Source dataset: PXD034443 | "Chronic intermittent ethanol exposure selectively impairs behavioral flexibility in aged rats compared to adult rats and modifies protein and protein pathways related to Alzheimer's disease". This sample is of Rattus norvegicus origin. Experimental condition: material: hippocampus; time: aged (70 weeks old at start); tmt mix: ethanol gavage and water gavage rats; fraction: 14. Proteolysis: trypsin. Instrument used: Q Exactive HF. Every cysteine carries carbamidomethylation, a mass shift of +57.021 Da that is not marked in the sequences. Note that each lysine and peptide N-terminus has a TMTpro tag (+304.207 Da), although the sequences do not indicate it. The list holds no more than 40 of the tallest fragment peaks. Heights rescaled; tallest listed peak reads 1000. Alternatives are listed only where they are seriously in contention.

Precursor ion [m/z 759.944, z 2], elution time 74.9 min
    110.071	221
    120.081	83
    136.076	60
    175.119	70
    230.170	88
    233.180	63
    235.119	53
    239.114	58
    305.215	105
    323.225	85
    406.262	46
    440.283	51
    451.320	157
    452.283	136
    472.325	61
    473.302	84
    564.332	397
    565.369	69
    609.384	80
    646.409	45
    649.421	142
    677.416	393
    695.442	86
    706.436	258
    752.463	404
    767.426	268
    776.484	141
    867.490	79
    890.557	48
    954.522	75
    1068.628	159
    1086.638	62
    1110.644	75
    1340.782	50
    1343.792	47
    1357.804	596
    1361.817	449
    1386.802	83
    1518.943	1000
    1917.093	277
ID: FISN(deam)GPFK
Confidence: 0.99
Modifications: deamidation on N4 | Calculated monoisotopic mass: 1517.8739 Da | Protein match: Cadherin 11 (Cdh11, F1MAH6) | Residues: 358-365 | Measured neutral mass: 1517.873 Da | Order taken from the database: P6-F7
Matched peaks:
mz,ion
451.320,y1
695.442,y3
752.463,y4
867.490,y5
954.522,y6
452.283,b1
565.369,b2
767.426,b4
120.081,imm. F
305.215,cleaved tag